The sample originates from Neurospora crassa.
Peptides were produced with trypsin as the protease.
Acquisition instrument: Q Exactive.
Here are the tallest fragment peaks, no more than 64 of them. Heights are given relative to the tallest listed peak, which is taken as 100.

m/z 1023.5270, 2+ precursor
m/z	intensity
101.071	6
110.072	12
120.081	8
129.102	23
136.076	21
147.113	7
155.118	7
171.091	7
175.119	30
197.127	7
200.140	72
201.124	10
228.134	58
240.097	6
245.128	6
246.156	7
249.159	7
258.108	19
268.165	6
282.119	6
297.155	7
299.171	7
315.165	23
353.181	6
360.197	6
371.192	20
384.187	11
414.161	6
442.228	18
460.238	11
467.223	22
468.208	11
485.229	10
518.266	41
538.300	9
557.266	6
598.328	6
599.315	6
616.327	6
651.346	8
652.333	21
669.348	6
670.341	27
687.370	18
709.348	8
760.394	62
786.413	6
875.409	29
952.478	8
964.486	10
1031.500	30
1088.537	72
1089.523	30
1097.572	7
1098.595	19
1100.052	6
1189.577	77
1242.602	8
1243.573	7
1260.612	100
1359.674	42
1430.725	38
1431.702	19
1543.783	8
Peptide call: NISSTLAVATGGVDLESANAR
How sure: confident
Runners-up: none
PTMs: none | Cleavages seen: 15 of 20 | Residues whose order the peaks leave open: N1-I2, S4-T5, G12-V13, L15-E16, S17-A18
Peaks accounted for: 175.119 -> y1 +R | 246.156 -> y2 +A | 360.197 -> y3 +N | 518.266 -> y5 +SA | 760.394 -> y7 +LE | 875.409 -> y8 +D | 1031.500 -> y10 +GV | 1088.537 -> y11 +G | 1189.577 -> y12 +T | 1260.612 -> y13 +A | 1359.674 -> y14 +V | 1430.725 -> y15 +A | 1543.783 -> y16 +L | 228.134 -> b2 +NI | 315.165 -> b3 +S | 616.327 -> b6 +STL | 687.370 -> b7 +A | 1242.602 -> y13-H2O | 1243.573 -> y13-NH3 | 297.155 -> b3-H2O | 384.187 -> b4-H2O | 485.229 -> b5-H2O | 598.328 -> b6-H2O | 599.315 -> b6-NH3 | 669.348 -> b7-H2O | 670.341 -> b7-NH3 | 200.140 -> a2 | 201.124 -> internal IS